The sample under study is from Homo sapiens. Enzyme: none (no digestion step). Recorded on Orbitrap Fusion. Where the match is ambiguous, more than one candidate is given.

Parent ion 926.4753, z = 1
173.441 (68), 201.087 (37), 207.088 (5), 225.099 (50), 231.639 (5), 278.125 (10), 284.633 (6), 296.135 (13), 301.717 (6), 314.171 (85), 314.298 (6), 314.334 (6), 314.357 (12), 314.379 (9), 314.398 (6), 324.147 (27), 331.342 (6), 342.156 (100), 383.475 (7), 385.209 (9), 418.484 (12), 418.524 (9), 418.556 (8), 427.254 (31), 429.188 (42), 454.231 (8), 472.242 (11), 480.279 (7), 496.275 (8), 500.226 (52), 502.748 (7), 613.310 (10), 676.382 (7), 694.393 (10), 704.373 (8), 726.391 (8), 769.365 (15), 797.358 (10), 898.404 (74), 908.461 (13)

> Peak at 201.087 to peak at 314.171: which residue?
Observed difference: 113.084. Matching residue: leucine or isoleucine (L/I). Residue mass: 113.084.

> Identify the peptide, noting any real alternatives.
1. AEIIASHW | 0.99

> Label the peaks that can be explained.
y2 at 342.16 | y3 at 429.19 | y4 at 500.23 | y5 at 613.31 | y6 at 726.39 | b2 at 201.09 | b3 at 314.17 | b4 at 427.25 | y2-H2O at 324.15 | b5-H2O at 480.28 | b7-H2O at 704.37 | precursor-H2O at 908.46 | int(SH-H2O) at 207.09 | int(SH) at 225.10 | int(ASH-H2O) at 278.13 | int(ASH) at 296.14

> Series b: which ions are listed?
b2, b3 and b4.

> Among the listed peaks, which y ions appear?
y2, y3, y4, y5 and y6.

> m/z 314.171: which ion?
The ion b3 gives the peak at m/z 314.171; it corresponds to the first 3 residues (AEI), charge 1+.